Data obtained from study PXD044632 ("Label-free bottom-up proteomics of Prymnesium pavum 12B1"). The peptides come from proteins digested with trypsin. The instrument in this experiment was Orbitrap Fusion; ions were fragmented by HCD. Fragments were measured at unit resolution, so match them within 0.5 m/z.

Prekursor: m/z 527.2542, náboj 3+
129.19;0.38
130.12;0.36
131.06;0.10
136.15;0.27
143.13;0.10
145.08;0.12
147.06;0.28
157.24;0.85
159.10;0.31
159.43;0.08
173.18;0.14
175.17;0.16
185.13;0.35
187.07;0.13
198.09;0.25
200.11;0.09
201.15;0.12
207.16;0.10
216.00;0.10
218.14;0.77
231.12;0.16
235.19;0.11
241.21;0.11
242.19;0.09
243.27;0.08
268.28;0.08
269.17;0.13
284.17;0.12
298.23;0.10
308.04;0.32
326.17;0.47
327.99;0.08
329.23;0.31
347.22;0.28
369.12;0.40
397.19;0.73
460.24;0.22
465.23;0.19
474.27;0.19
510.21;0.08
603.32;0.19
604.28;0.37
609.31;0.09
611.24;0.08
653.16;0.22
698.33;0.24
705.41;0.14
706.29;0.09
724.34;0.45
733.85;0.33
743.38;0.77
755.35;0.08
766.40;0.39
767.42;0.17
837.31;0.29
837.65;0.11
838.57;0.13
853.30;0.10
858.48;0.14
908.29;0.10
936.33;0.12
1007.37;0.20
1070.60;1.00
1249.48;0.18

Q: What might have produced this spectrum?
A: LAGMHPDDPWLEAK (confident, 99%)

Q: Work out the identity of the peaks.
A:
- 147.06: y1
- 157.24: a2
- 159.10: W immonium
- 185.13: b2
- 200.11: y2-H2O
- 201.15: y2-NH3
- 218.14: y2
- 347.22: y3
- 460.24: y4
- 510.21: b5
- 604.28: y10²⁺
- 698.33: y12²⁺
- 733.85: y13²⁺
- 743.38: y6
- 837.31: b8
- 858.48: y7
- 1070.60: y9